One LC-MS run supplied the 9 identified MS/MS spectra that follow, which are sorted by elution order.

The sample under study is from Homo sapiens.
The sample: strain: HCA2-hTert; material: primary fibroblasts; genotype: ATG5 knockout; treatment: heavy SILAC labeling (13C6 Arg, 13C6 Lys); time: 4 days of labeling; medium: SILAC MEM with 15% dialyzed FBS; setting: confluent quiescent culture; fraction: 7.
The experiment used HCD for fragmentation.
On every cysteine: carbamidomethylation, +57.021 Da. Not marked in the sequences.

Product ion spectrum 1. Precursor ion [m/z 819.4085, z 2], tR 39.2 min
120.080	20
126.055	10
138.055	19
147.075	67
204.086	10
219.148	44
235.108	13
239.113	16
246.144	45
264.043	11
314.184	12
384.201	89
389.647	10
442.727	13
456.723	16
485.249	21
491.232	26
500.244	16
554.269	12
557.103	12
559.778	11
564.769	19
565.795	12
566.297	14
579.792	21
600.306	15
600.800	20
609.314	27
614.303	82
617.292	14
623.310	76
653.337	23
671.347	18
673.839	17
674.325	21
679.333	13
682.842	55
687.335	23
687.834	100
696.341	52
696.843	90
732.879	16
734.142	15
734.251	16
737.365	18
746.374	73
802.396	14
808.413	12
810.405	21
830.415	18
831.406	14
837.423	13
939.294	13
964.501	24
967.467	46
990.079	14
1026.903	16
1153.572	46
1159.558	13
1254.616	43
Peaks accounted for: {"147.075": "y(1) +Q", "246.144": "y(2) +V", "674.325": "y(6)", "830.415": "y(8) +GV", "967.467": "y(9) +H", "1153.572": "y(11) +SV", "1254.616": "y(12) +T", "696.341": "y(13) 2+ +H", "384.201": "b(3) +FVH", "485.249": "b(4) +T", "671.347": "b(6) +SV", "808.413": "b(7) +H", "964.501": "b(9) +GV", "579.792": "b(11) 2+ +GH", "623.310": "b(12) 2+ +S", "696.843": "b(13) 2+ +F", "746.374": "b(14) 2+ +V", "687.335": "y(13)-H2O 2+", "554.269": "b(5)-H2O", "653.337": "b(6)-H2O", "614.303": "b(12)-H2O 2+", "687.834": "b(13)-H2O 2+", "737.365": "b(14)-H2O 2+", "219.148": "a(2)", "810.405": "p-H2O 2+", "235.108": "int SF", "239.113": "int HT", "120.080": "imm. F"}
Call: FVHTSVHGVGHSFVQ (good, 90%)

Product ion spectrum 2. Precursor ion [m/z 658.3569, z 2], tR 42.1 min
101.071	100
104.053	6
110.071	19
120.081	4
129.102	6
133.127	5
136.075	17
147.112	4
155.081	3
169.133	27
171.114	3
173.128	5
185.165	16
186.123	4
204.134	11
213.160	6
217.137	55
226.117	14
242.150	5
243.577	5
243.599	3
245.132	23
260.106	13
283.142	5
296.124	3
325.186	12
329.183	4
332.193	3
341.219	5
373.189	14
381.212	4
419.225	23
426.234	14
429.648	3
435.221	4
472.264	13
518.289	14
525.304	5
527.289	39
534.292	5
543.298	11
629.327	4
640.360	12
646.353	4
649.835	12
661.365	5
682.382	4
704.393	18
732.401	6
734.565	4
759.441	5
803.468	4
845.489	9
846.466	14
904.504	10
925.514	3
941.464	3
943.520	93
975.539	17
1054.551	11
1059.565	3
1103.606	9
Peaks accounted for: {"147.112": "y(1) +K", "204.134": "y(2) +G", "332.193": "y(3) +Q", "419.225": "y(4) +S", "518.289": "y(5) +V", "646.353": "y(6) +Q", "759.441": "y(7) +L", "846.466": "y(8) +S", "943.520": "y(9) +P", "472.264": "y(9) 2+", "245.132": "b(2) +LM", "373.189": "b(3) +Q", "129.102": "y(1)-H2O", "186.123": "y(2)-H2O", "629.327": "y(6)-NH3", "925.514": "y(9)-H2O", "1054.551": "y(10)-NH3", "527.289": "y(10)-H2O 2+", "217.137": "a(2)", "649.835": "p-NH3 2+", "226.117": "int QP", "242.150": "int LQ", "260.106": "int MQ", "329.183": "int SLQ", "341.219": "int LQV", "426.234": "int QPSL", "525.304": "int PSLQV", "101.071": "imm. Q", "104.053": "imm. M"}
Call: LMQPSLQVSQGK (firm, 99%)

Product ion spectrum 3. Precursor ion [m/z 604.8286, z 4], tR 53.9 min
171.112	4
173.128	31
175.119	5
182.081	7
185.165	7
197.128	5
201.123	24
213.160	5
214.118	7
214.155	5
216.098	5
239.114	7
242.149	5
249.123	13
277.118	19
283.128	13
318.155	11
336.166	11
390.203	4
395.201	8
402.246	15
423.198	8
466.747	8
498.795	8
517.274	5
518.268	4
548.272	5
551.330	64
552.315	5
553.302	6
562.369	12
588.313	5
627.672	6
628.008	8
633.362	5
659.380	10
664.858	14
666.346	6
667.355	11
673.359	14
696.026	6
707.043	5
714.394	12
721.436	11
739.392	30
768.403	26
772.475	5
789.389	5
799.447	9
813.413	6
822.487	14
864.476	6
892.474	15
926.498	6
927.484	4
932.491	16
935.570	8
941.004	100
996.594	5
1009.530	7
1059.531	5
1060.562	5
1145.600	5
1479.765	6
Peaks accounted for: {"175.119": "y(1) +R", "402.246": "y(3) +LN", "517.274": "y(4) +D", "588.313": "y(5) +A", "1059.531": "y(9)", "664.858": "y(11) 2+ +LR", "714.394": "y(12) 2+ +V", "799.447": "y(14) 2+ +GL", "892.474": "y(16) 2+ +GE", "941.004": "y(17) 2+ +P", "627.672": "y(17) 3+", "1009.530": "y(18) 2+ +H", "673.359": "y(18) 3+", "707.043": "y(19) 3+ +T", "739.392": "y(20) 3+ +P", "768.403": "y(21) 3+ +S", "201.123": "b(2) +IS", "864.476": "b(16) 2+", "932.491": "y(17)-NH3 2+", "518.268": "b(5)-H2O", "173.128": "a(2)", "171.112": "int GL", "185.165": "int LV-CO", "213.160": "int LV", "239.114": "int TH", "318.155": "int PTH-H2O", "336.166": "int PTH", "423.198": "int SPTH", "553.302": "int PGEGLV", "628.008": "y(17) 3+ M+1"}
Call: ISPTHPGEGLVLRPLCTADLNR (good, 90%)

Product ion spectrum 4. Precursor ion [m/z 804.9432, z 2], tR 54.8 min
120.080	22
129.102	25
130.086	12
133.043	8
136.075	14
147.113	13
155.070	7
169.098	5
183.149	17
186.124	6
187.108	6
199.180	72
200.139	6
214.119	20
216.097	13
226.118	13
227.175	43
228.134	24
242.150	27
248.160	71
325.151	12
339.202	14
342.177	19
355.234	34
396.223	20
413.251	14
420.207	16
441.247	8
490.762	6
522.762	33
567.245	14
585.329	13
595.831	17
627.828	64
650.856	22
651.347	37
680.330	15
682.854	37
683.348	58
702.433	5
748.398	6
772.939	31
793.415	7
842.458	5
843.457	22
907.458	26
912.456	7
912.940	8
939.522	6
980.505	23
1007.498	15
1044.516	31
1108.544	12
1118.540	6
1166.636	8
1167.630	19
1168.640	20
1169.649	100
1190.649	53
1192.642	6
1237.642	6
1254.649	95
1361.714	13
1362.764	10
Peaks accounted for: {"147.113": "y(1) +K", "248.160": "y(2) +T", "420.207": "y(4) +GD", "567.245": "y(5) +M[Oxidation]", "680.330": "y(6) +L", "793.415": "y(7) +L", "907.458": "y(8) +N", "1044.516": "y(9) +H", "522.762": "y(9) 2+", "1254.649": "y(11) +PI", "627.828": "y(11) 2+", "748.398": "y(13) 2+ +LQ", "227.175": "b(2) +IL", "355.234": "b(3) +Q", "702.433": "b(6) +PIH", "1361.714": "b(12)", "129.102": "y(1)-H2O", "130.086": "y(1)-NH3", "843.457": "y(8)-CH4SO", "490.762": "y(9)-CH4SO 2+", "1190.649": "y(11)-CH4SO", "595.831": "y(11)-CH4SO 2+", "682.854": "y(12)-H2O 2+", "683.348": "y(12)-NH3 2+", "199.180": "a(2)", "772.939": "p-CH4SO 2+", "200.139": "int NL-CO", "226.118": "int QP", "228.134": "int NL", "242.150": "int LQ", "339.202": "int LQP"}
Call: ILQPIHNLLM[Oxidation]GDTK (firm, 99%)

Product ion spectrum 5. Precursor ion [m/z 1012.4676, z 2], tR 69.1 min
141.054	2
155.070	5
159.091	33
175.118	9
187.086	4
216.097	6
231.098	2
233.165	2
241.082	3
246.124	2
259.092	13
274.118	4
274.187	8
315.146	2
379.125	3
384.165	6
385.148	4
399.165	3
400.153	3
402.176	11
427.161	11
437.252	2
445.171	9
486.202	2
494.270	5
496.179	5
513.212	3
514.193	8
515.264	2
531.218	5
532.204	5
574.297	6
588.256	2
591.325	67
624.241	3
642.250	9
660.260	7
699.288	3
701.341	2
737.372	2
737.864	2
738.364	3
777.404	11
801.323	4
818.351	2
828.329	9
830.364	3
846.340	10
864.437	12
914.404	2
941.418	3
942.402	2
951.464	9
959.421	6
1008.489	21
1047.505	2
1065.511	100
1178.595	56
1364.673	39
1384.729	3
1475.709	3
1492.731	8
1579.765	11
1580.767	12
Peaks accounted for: {"175.118": "y(1) +R", "274.187": "y(2) +V", "437.252": "y(3) +Y", "494.270": "y(4) +G", "591.325": "y(5) +P", "777.404": "y(6) +W", "864.437": "y(7) +S", "951.464": "y(8) +S", "1008.489": "y(9) +G", "1065.511": "y(10) +G", "1178.595": "y(11) +L", "1364.673": "y(12) +W", "1492.731": "y(13) +Q", "1579.765": "y(14) +S", "259.092": "b(2) +EE", "445.171": "b(3) +W", "532.204": "b(4) +S", "660.260": "b(5) +Q", "846.340": "b(6) +W", "959.421": "b(7) +L", "574.297": "y(5)-NH3", "1047.505": "y(10)-H2O", "1475.709": "y(13)-NH3", "737.864": "y(13)-H2O 2+", "241.082": "b(2)-H2O", "427.161": "b(3)-H2O", "514.193": "b(4)-H2O", "642.250": "b(5)-H2O", "828.329": "b(6)-H2O", "941.418": "b(7)-H2O", "942.402": "b(7)-NH3", "231.098": "a(2)", "818.351": "a(6)", "216.097": "int SQ", "246.124": "int WS-CO", "274.118": "int WS", "315.146": "int QW", "384.165": "int WSQ-H2O", "402.176": "int WSQ", "515.264": "int SQWL", "531.218": "int EWSQ", "588.256": "int WSQW", "159.091": "imm. W", "738.364": "y(13)-H2O 2+ M+1", "1580.767": "y(14) M+1"}
Call: EEWSQWLGGSSWPGYVR (firm, 99%)

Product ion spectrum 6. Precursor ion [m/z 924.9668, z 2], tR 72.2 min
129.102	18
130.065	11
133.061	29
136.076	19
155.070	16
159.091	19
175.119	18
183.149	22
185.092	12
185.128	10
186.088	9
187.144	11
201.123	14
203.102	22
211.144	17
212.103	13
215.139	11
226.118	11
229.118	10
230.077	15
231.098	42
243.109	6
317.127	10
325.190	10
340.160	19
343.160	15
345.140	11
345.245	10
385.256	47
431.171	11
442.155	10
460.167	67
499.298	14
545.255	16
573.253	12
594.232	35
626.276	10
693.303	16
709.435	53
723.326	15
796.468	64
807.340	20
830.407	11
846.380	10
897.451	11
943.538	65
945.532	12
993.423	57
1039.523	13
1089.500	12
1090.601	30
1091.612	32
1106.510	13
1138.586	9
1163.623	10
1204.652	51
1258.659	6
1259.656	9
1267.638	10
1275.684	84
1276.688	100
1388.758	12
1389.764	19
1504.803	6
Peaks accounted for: {"175.119": "y(1) +R", "385.256": "y(3) +PI", "499.298": "y(4) +N", "709.435": "y(6) +PL", "796.468": "y(7) +S", "943.538": "y(8) +F", "1090.601": "y(9) +F", "1204.652": "y(10) +N", "1275.684": "y(11) +A", "1388.758": "y(12) +I", "231.098": "b(2) +TE", "345.140": "b(3) +N", "460.167": "b(4) +D", "573.253": "b(5) +I", "1258.659": "y(11)-NH3", "442.155": "b(4)-H2O", "626.276": "b(6)-H2O", "203.102": "a(2)", "545.255": "a(5)", "183.149": "int PL-CO", "185.092": "int SP", "185.128": "int IA", "186.088": "int AN", "201.123": "int DI-CO", "211.144": "int PL", "212.103": "int NP", "229.118": "int DI", "230.077": "int ND", "325.190": "int PLN", "343.160": "int NDI", "1091.612": "y(9) M+1", "1259.656": "y(11)-NH3 M+1", "1276.688": "y(11) M+1", "1389.764": "y(12) M+1"}
Call: TENDIANFFSPLNPIR as its M+1 isotope (good, 90%)

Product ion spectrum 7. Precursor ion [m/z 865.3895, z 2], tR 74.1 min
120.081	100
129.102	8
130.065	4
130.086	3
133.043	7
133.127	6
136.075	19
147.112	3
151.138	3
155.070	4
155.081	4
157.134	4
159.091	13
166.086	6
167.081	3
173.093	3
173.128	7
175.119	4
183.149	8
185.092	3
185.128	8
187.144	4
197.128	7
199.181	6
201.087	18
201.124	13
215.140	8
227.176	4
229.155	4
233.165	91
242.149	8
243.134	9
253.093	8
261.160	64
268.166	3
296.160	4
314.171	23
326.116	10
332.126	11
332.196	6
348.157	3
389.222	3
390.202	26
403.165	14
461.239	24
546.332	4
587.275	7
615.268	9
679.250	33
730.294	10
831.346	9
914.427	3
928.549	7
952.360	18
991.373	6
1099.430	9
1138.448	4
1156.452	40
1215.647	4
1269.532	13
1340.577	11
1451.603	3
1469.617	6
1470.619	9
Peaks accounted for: {"166.086": "y(1) +F", "326.116": "y(2) +C", "679.250": "y(5) +HDT", "952.360": "y(7) +SW", "1099.430": "y(8) +F", "1156.452": "y(9) +G", "1269.532": "y(10) +L", "1340.577": "y(11) +A", "1469.617": "y(12) +E", "261.160": "b(2) +FL", "390.202": "b(3) +E", "461.239": "b(4) +A", "1138.448": "y(9)-H2O", "1451.603": "y(12)-H2O", "233.165": "a(2)", "157.134": "int AL-CO", "173.093": "int EA-CO", "185.128": "int AL", "201.087": "int EA", "215.140": "int LE-CO", "242.149": "int ALG", "243.134": "int LE", "253.093": "int HD", "296.160": "int LEA-H2O", "314.171": "int LEA", "120.081": "imm. F", "133.043": "imm. C(cam)", "159.091": "imm. W", "1470.619": "y(12) M+1"}
Call: FLEALGFSWHDTCF (firm, 99%)

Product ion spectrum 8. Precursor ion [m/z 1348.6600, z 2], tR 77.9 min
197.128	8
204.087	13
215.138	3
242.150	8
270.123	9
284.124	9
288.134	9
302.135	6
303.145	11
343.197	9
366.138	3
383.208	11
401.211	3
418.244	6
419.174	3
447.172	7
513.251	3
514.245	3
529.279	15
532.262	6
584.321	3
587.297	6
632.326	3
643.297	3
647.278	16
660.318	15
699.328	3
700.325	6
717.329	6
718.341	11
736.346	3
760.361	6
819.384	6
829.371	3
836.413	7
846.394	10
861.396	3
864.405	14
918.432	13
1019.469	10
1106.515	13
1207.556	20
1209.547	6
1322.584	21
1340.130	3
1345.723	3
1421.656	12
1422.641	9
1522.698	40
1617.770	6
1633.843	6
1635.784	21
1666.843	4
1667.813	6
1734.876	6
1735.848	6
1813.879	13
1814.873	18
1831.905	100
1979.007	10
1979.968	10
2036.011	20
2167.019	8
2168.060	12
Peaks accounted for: {"303.145": "y(2) +HF", "647.278": "y(5) +SQE", "760.361": "y(6) +L", "861.396": "y(7) +T", "918.432": "y(8) +G", "1019.469": "y(9) +T", "1106.515": "y(10) +S", "1207.556": "y(11) +T", "1322.584": "y(12) +D", "1421.656": "y(13) +V", "1522.698": "y(14) +T", "1635.784": "y(15) +I", "1734.876": "y(16) +V", "1831.905": "y(17) +P", "2036.011": "y(19) +GF", "2167.019": "y(20) +M", "288.134": "b(2) +WT", "401.211": "b(3) +L", "529.279": "b(4) +Q", "660.318": "b(5) +M", "717.329": "b(6) +G", "864.405": "b(7) +F", "1617.770": "y(15)-H2O", "1813.879": "y(17)-H2O", "1814.873": "y(17)-NH3", "270.123": "b(2)-H2O", "383.208": "b(3)-H2O", "643.297": "b(5)-NH3", "699.328": "b(6)-H2O", "846.394": "b(7)-H2O", "632.326": "a(5)", "836.413": "a(7)", "197.128": "int PV", "215.138": "int TL", "242.150": "int LQ", "343.197": "int TLQ"}
Call: WTLQMGFPVITVDTSTGTLSQEHF as its M+1 isotope (good, 90%)

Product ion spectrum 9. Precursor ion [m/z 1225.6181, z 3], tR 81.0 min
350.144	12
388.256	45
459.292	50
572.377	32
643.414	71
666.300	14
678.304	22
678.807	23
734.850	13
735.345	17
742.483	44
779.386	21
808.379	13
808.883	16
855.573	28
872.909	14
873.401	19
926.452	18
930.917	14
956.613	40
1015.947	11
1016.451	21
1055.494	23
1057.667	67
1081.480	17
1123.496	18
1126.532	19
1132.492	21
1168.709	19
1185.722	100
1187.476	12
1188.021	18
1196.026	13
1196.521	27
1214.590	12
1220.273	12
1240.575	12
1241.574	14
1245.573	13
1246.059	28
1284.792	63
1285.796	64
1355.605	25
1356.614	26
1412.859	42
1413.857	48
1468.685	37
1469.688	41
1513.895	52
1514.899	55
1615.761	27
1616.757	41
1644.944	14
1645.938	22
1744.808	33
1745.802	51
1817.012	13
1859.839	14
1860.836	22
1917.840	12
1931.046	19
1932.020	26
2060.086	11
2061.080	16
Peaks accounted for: {"388.256": "y(4)", "459.292": "y(5) +A", "572.377": "y(6) +L", "643.414": "y(7) +A", "742.483": "y(8) +V", "855.573": "y(9) +L", "956.613": "y(10) +T", "1057.667": "y(11) +T", "1185.722": "y(12) +Q", "1284.792": "y(13) +V", "1412.859": "y(14) +Q", "1513.895": "y(15) +T", "1644.944": "y(16) +M", "1931.046": "y(19) +N[Deamidated]GN", "2060.086": "y(20) +E", "666.300": "b(6)", "779.386": "b(7) +I", "926.452": "b(8) +F", "1055.494": "b(9) +E", "1126.532": "b(10) +A", "1240.575": "b(11) +N", "1355.605": "b(12) +D", "678.304": "b(12) 2+", "1468.685": "b(13) +L", "734.850": "b(13) 2+", "1615.761": "b(14) +F", "808.379": "b(14) 2+", "1744.808": "b(15) +E", "872.909": "b(15) 2+", "1859.839": "b(16) +N[Deamidated]", "1015.947": "b(18) 2+ +GN", "1081.480": "b(19) 2+ +M", "1196.026": "b(21) 2+ +TQ", "1245.573": "b(22) 2+ +V", "1168.709": "y(12)-NH3", "1123.496": "b(20)-NH3 2+", "350.144": "int PHD", "678.807": "b(12) 2+ M+1", "808.883": "b(14) 2+ M+1", "1016.451": "b(18) 2+ M+1", "1196.521": "b(21) 2+ M+1", "1241.574": "b(11) M+1", "1285.796": "y(13) M+1", "1356.614": "b(12) M+1", "1413.857": "y(14) M+1", "1469.688": "b(13) M+1", "1514.899": "y(15) M+1", "1616.757": "b(14) M+1", "1645.938": "y(16) M+1", "1745.802": "b(15) M+1", "1860.836": "b(16) M+1", "2061.080": "y(20) M+1"}
Call: GMKPHDIFEANDLFEN[Deamidated]GNMTQVQTTLVALAGLAK (good, 90%) / GMKPHDIFEANDLFENGN[Deamidated]MTQVQTTLVALAGLAK (speculative, 5%)
The site of the modification is ambiguous.